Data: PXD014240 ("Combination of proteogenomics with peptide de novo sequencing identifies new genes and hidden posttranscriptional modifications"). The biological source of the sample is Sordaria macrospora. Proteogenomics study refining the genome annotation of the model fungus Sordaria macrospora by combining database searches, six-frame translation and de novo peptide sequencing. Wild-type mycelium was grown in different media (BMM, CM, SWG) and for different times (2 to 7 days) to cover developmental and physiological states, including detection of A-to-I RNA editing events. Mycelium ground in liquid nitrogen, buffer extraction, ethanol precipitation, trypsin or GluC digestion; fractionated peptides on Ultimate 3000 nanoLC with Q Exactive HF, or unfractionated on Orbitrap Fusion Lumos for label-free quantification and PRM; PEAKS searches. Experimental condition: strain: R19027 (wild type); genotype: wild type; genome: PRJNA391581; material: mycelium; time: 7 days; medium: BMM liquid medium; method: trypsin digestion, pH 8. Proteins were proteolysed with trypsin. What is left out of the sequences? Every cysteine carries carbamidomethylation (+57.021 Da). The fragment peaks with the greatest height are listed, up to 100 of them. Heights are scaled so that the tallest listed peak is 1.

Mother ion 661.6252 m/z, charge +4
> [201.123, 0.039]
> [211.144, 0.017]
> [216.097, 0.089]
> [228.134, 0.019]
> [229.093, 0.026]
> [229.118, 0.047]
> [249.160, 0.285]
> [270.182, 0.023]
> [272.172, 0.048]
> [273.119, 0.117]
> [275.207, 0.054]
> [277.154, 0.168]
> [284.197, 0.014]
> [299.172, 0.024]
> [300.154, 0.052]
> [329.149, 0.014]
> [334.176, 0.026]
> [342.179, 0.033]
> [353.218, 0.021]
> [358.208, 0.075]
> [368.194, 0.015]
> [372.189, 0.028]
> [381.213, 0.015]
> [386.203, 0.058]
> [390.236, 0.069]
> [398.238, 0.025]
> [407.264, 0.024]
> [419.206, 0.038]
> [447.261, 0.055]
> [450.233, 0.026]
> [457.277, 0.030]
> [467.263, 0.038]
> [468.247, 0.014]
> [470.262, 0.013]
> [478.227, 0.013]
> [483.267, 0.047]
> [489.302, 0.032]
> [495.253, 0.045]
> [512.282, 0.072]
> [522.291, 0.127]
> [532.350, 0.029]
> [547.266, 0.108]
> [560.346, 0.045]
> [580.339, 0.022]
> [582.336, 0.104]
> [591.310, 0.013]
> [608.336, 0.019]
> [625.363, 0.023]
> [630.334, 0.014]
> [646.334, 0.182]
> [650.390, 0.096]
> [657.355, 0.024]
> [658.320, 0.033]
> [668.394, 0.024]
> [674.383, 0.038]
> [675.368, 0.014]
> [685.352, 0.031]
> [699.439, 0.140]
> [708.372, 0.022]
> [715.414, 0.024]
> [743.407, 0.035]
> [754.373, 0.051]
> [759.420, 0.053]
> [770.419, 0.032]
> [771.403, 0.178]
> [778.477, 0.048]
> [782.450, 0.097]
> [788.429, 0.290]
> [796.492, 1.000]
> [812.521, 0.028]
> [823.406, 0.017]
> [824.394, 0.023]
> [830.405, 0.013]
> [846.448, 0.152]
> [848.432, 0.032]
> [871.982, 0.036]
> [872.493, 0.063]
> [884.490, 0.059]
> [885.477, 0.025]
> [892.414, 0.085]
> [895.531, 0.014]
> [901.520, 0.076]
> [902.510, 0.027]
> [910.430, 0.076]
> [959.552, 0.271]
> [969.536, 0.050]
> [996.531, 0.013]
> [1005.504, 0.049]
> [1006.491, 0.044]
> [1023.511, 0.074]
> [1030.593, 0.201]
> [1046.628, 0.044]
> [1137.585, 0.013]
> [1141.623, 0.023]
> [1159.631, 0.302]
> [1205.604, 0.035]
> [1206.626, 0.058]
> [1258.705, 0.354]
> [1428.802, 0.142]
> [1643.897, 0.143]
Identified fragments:
- y2, 275.207
- y4, 489.302
- y6, 699.439
- y7, 796.492
- y8, 959.552
- y9, 1030.593
- y10, 1159.631
- y11, 1258.705
- y13, 1428.802
- y15, 1643.897
- y16++, 871.982
- b2, 277.154
- b3, 390.236
- b4, 447.261
- b5, 560.346
- b6, 674.383
- b7, 788.429
- b8, 901.520
- y7-H2O, 778.477
- y10-H2O, 1141.623
- b7-H2O, 770.419
- b7-NH3, 771.403
- b8-NH3, 884.490
- a2, 249.160
- a5, 532.350
- int. VE-CO, 201.123
- int. PL, 211.144
- int. SQ, 216.097
- int. LN, 228.134
- int. NN, 229.093
- int. VE, 229.118
- int. GIV, 270.182
- int. SQG, 273.119
- int. LLG, 284.197
- int. QGI, 299.172
- int. VEA, 300.154
- int. LNN, 342.179
- int. VSQG, 372.189
- int. SQGI, 386.203
- int. LGLN, 398.238
- int. PPLV, 407.264
- int. PPLVD, 522.291
- int. PPLVDK, 650.390
Proposed sequence: YLLGLNNLVSQGIVEAYPPLVDKK 0.99
PTMs: none; Elemental formula: C123H199N29O35; Error: +1.3 ppm; Explained intensity: 67%; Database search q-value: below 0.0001; Taxon: Sordaria macrospora; Measured neutral mass: 2642.472 Da
Probable second peptide in the scan: ATHLDGLDSLLSIVQM[Oxidation]PR (3+, m/z 661.35): y2 272.172, y3 419.206, y4 547.266, y5 646.334, y6 759.420, y7 846.448, b9 910.430, b10 1023.511